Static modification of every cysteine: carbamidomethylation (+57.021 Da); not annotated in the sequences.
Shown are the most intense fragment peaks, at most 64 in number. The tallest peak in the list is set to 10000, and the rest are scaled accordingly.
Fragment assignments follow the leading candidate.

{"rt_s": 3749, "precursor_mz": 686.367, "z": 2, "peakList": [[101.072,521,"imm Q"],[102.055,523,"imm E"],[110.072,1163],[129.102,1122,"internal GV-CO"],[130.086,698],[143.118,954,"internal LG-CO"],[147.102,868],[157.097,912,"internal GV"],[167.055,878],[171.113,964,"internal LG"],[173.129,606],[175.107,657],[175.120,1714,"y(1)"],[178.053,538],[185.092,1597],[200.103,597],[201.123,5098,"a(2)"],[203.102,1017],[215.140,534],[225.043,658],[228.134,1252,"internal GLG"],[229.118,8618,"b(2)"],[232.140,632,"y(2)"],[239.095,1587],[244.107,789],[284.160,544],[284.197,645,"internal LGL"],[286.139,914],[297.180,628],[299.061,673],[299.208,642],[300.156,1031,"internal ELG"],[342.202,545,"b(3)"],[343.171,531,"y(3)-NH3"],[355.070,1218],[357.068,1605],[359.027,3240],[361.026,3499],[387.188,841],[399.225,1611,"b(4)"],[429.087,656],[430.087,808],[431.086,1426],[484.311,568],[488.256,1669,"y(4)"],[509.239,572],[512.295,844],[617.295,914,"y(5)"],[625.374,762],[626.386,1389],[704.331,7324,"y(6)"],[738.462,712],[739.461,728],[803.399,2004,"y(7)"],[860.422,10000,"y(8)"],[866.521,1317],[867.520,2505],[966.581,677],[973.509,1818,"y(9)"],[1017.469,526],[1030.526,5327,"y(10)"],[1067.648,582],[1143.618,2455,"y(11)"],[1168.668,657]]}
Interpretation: VELGLGVSEQQGR
Confidence in the match: almost certain, 99%
Molecular formula: C57H98N18O21
Theoretical neutral mass: 1370.7154 Da
Cleavages seen: 10 of 12
Measured neutral mass: 1370.719 Da

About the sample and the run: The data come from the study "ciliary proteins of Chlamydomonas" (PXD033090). The sample originates from Chlamydomonas reinhardtii. Protein cleavage by trypsin. Run on Q Exactive HF, fragmented with HCD.